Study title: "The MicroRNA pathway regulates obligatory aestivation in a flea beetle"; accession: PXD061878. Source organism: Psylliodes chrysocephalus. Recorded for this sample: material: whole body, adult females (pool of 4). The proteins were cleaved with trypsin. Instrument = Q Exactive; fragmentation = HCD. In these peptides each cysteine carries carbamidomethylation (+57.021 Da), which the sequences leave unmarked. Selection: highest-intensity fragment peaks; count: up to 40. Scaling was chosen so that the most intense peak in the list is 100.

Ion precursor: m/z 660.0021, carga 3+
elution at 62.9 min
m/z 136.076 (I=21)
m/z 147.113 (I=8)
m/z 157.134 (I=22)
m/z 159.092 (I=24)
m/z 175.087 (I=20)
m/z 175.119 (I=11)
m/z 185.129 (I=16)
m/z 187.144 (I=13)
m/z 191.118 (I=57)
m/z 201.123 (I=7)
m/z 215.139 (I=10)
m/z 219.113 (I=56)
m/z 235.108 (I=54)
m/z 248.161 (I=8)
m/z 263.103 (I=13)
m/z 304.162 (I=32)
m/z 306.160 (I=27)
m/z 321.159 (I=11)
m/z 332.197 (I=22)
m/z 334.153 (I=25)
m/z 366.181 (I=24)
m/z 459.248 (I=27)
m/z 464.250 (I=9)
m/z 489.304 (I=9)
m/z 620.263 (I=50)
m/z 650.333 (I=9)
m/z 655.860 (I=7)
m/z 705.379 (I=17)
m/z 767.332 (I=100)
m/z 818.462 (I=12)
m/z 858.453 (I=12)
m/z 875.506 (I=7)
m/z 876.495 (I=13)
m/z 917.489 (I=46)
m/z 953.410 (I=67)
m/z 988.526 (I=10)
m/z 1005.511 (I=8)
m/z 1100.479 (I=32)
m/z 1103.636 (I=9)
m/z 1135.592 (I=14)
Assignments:
  147.113 y(1)
  248.161 y(2)
  489.304 y(4)
  705.379 y(6)
  818.462 y(7)
  655.860 y(11)²⁺
  858.453 y(14)²⁺
  263.103 b(2)
  235.108 a(2)
  136.076 imm. Y
Sequences that fit:
#1 DFYELHNQLLTDLQTK (confidence 90%)
Mods: none | Calculated monoisotopic mass: 1976.9844 Da | Explained intensity: 17% | Bond coverage: 7 of 15 | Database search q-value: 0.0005 | Protein match: Ig-like domain-containing protein (PSYICH_LOCUS13317, A0A9P0D3B4) | Residues: 639-654 | Order not shown by the fragments: D1-F2, Y3-L5, H6-L9, T11-D12, L13-Q14
Likely co-fragmented peptide: AIFAPGIWGPYK (2+), giving b(2) 185.129, b(3) 332.197, y(4) 464.250, y(5) 650.333, y(8) 917.489, y(9) 988.526, y(10) 1135.592